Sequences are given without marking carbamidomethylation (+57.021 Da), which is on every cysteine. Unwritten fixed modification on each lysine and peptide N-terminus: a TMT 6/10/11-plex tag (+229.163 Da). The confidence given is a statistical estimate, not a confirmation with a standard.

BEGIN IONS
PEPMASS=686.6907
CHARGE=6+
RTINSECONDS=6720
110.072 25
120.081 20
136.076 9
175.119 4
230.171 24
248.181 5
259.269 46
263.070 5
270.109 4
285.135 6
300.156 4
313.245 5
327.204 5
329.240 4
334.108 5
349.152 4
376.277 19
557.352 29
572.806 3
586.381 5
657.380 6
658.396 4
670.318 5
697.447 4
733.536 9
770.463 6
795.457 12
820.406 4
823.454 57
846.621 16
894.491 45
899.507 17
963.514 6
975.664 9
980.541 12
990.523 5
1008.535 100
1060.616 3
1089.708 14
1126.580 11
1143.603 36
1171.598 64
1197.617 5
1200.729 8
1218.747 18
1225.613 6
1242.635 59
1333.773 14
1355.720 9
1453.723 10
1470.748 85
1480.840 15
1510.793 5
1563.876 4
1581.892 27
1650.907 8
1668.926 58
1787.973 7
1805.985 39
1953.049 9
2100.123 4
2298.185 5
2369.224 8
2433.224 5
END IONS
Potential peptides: {"VLDEHANYALDVLADM[+15.9949]FFHSTFDENELKK": "very high, 99%"}
Modifications: oxidation on M16
Elemental formula: C178[13C]12H287N40[15N]3O56S
Precursor error: +1.0 ppm
Matched intensity: 86%
Cleavages seen: 23 of 28
Source protein: Uncharacterized zinc protease YmxG (ymxG, Q04805)
Position in protein: 90-118
Protein's organism: Bacillus subtilis
Residues the ladder does not order: L2-D3, E4-H5, V12-L13, A14-M16
Fragment matches: H immonium at 110.072, F immonium at 120.081, Y immonium at 136.076, cleaved tag at 230.171, internal DM[+15.9949] at 263.070, internal FH at 285.135, internal ALD at 300.156, b1 at 329.240, internal ADM[+15.9949] at 334.108, internal ANY at 349.152, y1 at 376.277, b3 at 557.352, y2 at 733.536, a5 at 795.457, b5 at 823.454, y3 at 846.621, b6 at 894.491, y4 at 975.664, a7 at 980.541, b7-H2O at 990.523, b7 at 1008.535, y5 at 1089.708, a8 at 1143.603, b8 at 1171.598, y6-H2O at 1200.729, y6 at 1218.747, b9-NH3 at 1225.613, b9 at 1242.635, y7 at 1333.773, b10 at 1355.720, b11-NH3 at 1453.723, b11 at 1470.748, y8 at 1480.840, y9-H2O at 1563.876, y9 at 1581.892, y10-H2O at 1650.907, y10 at 1668.926, y11-H2O at 1787.973, y11 at 1805.985, y12 at 1953.049, y13 at 2100.123, y15-CH4SO at 2298.185, y16-CH4SO at 2369.224, y16 at 2433.224

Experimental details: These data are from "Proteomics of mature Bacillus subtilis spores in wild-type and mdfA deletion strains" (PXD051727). Species sampled: Bacillus subtilis PY79. Conditions of this sample: strain: PY79; material: mature spores; extract: high pH reversed-phase peptide fraction; fraction: 5. Digested with trypsin. Acquired on Orbitrap Fusion.